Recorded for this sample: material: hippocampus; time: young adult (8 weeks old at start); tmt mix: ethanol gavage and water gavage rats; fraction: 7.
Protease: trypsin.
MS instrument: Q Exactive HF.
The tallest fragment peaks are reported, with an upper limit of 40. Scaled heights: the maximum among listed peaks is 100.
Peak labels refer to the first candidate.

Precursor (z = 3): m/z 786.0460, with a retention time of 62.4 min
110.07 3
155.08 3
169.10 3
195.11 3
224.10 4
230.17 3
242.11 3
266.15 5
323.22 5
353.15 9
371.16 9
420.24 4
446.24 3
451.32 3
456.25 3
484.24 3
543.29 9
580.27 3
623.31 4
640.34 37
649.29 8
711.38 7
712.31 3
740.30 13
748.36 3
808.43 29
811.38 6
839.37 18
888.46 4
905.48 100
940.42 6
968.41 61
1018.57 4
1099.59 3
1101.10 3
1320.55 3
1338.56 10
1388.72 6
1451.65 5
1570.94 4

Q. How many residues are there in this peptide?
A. Peptide length = 19 residues.

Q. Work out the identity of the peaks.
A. 446.24 = y4 | 543.29 = y5 | 640.34 = y6 | 711.38 = y7 | 808.43 = y8 | 905.48 = y9 | 1018.57 = y10 | 1388.72 = y14 | 420.24 = b1 | 580.27 = b2 | 740.30 = b3 | 839.37 = b4 | 968.41 = b5 | 1338.56 = b9 | 1451.65 = b10 | 623.31 = y6-NH3 | 888.46 = y9-NH3 | 1320.55 = b9-H2O | 712.31 = a3 | 811.38 = a4 | 940.42 = a5 | 155.08 = int PG | 169.10 = int PA | 195.11 = int PP | 224.10 = int PGS-H2O | 242.11 = int PGS | 266.15 = int PPA | 371.16 = int EPGS | 484.24 = int PGSEL

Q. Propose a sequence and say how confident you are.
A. [+304.2071]-DC[+57.0215]C[+57.0215]VEPGSELPPAPPPSSR [99%]

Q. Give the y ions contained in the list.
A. y4, y5, y6, y7, y8, y9, y10 and y14.